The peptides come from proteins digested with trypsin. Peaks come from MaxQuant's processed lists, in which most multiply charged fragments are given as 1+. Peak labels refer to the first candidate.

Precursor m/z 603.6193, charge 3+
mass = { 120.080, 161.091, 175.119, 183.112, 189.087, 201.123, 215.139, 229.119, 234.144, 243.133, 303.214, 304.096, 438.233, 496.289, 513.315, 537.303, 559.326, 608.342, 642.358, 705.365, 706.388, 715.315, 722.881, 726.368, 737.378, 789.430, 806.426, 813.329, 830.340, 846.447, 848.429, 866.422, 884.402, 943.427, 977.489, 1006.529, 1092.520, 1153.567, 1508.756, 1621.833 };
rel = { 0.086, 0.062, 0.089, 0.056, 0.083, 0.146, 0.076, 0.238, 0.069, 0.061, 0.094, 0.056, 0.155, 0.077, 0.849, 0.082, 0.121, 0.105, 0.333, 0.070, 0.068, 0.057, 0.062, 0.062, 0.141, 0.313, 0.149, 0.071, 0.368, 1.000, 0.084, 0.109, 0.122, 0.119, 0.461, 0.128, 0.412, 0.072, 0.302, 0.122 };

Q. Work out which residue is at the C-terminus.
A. Lysine, written K.

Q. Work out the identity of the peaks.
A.
120.080  Imm-F
234.144  y2
438.233  y4
537.303  y5
608.342  y6
715.315  b5
737.378  y7
830.340  b6
866.422  y8
943.427  b7

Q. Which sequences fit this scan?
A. QREWDDLEEAVGFSK
Chance of being right: 99%
Other possibilities: none

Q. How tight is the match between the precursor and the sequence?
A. Error in ppm: -0.9 (calculated m/z 603.6198).